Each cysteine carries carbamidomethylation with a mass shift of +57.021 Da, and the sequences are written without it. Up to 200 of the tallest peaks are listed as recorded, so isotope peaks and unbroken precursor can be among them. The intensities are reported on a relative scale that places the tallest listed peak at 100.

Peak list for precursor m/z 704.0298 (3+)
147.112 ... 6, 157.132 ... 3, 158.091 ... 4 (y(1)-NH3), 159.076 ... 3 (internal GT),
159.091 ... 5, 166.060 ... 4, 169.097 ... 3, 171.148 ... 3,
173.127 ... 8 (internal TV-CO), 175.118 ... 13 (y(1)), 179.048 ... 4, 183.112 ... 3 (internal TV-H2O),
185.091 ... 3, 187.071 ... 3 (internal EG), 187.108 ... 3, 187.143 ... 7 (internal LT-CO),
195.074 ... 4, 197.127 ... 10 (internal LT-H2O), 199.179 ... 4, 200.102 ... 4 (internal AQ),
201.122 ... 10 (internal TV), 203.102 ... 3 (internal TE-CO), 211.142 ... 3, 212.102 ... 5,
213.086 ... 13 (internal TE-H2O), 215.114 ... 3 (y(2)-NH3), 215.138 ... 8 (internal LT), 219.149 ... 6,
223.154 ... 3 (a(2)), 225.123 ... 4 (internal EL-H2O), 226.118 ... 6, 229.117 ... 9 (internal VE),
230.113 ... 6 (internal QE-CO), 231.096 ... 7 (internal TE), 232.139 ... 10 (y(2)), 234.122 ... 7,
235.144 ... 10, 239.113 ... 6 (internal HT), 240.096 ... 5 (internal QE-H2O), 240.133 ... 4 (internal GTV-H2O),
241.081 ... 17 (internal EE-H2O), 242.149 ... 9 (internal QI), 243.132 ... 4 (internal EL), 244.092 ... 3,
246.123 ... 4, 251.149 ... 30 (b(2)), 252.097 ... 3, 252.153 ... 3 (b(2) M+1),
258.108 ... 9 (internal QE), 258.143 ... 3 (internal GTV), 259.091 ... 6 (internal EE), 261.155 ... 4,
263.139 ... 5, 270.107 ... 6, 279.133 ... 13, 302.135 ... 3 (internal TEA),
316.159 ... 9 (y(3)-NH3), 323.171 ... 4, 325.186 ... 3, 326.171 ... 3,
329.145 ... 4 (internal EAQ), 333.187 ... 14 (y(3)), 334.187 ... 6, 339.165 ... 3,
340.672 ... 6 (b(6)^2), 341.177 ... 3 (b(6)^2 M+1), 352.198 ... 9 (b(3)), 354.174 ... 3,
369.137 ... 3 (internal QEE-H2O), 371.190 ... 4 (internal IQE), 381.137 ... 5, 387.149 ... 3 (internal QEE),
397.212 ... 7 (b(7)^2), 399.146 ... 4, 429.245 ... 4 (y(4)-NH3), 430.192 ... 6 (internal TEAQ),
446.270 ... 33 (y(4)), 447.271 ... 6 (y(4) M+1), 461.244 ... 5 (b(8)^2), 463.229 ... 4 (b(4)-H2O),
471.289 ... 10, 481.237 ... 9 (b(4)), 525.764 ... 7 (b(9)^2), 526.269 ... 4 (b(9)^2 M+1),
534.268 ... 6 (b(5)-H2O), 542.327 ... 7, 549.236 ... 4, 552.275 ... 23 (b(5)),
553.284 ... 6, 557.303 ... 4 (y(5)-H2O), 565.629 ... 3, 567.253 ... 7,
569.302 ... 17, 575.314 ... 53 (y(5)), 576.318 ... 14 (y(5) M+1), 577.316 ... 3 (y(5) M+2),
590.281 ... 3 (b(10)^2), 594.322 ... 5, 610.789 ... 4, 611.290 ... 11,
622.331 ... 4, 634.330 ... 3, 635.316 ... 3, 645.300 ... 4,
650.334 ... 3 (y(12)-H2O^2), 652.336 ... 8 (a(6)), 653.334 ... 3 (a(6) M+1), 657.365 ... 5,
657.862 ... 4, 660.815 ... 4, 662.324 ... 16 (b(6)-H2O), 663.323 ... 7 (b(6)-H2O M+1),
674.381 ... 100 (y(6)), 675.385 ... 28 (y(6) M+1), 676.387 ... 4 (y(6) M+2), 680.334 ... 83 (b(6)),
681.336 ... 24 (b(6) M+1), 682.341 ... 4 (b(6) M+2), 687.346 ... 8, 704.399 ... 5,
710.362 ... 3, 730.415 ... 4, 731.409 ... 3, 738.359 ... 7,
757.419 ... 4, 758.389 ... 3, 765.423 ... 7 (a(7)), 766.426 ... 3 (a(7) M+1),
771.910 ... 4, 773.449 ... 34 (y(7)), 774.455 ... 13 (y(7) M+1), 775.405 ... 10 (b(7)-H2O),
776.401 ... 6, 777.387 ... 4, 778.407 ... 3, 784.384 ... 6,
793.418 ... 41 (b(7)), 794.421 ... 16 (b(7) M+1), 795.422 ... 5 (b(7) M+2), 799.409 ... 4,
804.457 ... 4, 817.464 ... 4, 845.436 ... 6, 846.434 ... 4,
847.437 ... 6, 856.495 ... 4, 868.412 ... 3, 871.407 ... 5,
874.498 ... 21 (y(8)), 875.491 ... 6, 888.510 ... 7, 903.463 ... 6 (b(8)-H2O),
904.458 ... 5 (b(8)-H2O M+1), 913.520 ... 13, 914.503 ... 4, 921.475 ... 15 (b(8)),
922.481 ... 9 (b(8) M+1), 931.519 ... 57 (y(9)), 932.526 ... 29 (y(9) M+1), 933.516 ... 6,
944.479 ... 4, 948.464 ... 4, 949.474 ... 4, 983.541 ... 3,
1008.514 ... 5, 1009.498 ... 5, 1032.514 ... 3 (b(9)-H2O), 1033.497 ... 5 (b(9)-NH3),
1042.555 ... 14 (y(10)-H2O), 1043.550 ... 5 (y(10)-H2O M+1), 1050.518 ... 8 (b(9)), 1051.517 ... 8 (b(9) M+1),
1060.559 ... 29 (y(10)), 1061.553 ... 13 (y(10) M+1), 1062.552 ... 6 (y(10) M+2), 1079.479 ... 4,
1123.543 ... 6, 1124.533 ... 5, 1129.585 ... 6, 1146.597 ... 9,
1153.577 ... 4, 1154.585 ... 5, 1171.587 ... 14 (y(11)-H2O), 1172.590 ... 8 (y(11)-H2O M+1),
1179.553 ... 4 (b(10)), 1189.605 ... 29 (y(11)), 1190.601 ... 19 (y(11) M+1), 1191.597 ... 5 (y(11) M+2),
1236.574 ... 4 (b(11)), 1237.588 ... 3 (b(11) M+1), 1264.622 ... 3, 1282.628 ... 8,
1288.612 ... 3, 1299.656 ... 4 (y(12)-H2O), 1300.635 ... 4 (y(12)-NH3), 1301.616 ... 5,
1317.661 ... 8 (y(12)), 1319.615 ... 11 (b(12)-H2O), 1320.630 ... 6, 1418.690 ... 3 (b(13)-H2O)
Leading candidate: LHTEAQIQEEGTVVELTGR, confident
Modifications: none
Precursor mass error: -1.3 ppm
Intensity explained: 72%
Bond coverage: 17 of 18
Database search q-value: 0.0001
Source protein: Alpha-2-macroglobulin (A2M, P01023)
Taxon: Homo sapiens
Residues the ladder does not order: L1-H2

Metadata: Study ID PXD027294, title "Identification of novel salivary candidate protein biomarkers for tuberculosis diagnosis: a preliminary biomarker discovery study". Taxon: Homo sapiens. Sample conditions: material: saliva. The sample was digested using trypsin. Acquisition: HCD on Q Exactive.